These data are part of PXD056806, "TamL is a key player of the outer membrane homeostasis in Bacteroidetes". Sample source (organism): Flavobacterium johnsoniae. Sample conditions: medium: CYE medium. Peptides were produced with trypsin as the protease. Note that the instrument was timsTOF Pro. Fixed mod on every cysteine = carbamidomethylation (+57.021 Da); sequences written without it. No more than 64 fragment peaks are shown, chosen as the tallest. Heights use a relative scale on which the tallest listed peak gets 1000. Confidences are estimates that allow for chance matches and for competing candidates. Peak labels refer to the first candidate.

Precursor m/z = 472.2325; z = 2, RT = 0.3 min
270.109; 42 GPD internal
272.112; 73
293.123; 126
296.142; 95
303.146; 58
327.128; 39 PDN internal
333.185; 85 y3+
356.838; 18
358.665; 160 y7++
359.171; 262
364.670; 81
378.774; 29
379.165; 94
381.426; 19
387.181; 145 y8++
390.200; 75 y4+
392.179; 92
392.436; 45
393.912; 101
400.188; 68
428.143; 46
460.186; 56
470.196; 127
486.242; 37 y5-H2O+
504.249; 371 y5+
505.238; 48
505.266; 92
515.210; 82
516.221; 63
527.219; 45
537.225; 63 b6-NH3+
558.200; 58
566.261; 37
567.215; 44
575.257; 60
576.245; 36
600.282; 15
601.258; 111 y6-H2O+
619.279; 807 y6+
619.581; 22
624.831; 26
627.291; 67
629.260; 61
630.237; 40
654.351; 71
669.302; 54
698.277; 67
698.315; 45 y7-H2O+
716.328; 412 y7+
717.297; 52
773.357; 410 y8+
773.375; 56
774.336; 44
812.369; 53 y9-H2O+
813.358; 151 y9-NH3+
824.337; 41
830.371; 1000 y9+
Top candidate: LGGPDNGGTR (99%)
Modified residues: none | Explained intensity: 61% | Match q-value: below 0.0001 | Observed mass: 942.450 Da